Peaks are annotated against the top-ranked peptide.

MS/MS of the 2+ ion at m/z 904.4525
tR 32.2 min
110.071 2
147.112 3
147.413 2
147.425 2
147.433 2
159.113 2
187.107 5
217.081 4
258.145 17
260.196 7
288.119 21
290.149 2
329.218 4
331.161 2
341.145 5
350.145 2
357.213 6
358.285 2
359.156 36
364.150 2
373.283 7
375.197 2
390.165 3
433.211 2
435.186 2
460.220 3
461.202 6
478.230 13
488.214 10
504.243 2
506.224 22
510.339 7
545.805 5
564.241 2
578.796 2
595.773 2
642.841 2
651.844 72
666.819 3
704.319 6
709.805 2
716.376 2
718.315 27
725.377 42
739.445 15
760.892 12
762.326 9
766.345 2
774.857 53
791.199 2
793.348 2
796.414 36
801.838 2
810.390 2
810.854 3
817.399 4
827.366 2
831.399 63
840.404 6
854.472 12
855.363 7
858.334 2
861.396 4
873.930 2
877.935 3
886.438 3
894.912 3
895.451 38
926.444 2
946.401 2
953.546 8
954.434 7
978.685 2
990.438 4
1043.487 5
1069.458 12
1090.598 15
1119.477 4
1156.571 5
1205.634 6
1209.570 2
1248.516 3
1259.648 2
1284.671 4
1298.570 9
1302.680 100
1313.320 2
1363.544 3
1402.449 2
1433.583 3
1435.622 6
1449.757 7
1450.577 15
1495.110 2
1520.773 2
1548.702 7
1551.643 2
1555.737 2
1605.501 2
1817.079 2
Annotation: 147.112: y1 +K, 260.196: y2 +I, 373.283: y3 +L, 510.339: y4 +H, 739.445: y6 +TQ, 854.472: y7 +D, 953.546: y8 +V, 1090.598: y9 +H, 545.805: y9++, 1205.634: y10 +D, 1302.680: y11 +P, 651.844: y11++, 1449.757: y12 +F, 725.377: y12++, 1520.773: y13 +A, 760.892: y13++, 796.414: y14++ +A, 217.081: b2 +SE, 288.119: b3 +A, 359.156: b4 +A, 506.224: b5 +F, 855.363: b8 +PDH, 954.434: b9 +V, 1069.458: b10 +D, 1298.570: b12 +TQ, 1435.622: b13 +H, 1548.702: b14 +L, 774.857: b14++, 831.399: b15++ +I, 1284.671: y11-H2O, 642.841: y11-H2O++, 716.376: y12-H2O++, 341.145: b4-H2O, 488.214: b5-H2O, 709.805: b13-NH3++, 766.345: b14-NH3++, 331.161: a4, 478.230: a5, 827.366: a8, 895.451: prec-H2O++, 290.149: internal AAF, 350.145: internal PDH, 564.241: internal PDHVD, 110.071: Imm-H
Peptide call: SEAAFPDHVDTQHLIK 0.99
Modifications: none
Chemical formula: C80H122N22O26
Monoisotopic mass: 1806.8901 Da
Error: +0.2 ppm
Neutral mass: 1806.890 Da
Residues the ladder does not order: S1-E2, T11-Q12

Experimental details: Sample details: run type: standard. Fragmentation was done with HCD. No biological sample was used; the peptides were synthesised.